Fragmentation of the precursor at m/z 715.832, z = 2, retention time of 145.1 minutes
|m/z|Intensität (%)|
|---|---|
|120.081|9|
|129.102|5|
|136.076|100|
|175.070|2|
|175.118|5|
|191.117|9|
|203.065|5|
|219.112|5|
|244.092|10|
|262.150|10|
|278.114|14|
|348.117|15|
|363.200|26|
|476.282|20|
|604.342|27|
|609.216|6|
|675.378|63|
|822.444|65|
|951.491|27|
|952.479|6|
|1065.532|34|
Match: DSYNEFAQLTSR
Probability: 99%
Chemical formula: C61H91N17O23 | Backbone bonds with an ion: 10 of 11 | Organism: Pseudomonas putida | Stretches of unproven order: D1-S2
Matched peaks:
175.118,y1
262.150,y2
363.200,y3
476.282,y4
604.342,y5
675.378,y6
822.444,y7
951.491,y8
1065.532,y9
203.065,b2
609.216,b5
348.117,b3-H2O
175.070,a2
191.117,int. FA-CO
219.112,int. FA
244.092,int. NE
278.114,int. YN
120.081,imm(F)
136.076,imm(Y)

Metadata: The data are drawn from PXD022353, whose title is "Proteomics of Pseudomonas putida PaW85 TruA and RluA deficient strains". Organism of origin: Pseudomonas putida KT2440. Conditions of this sample: strain: PaW85 (KT2440 isogenic); material: whole cells; genotype: rluA deletion; medium: M9 glucose + casamino acids; time: mid-log phase. Enzyme: trypsin. Instrument | LTQ Orbitrap XL.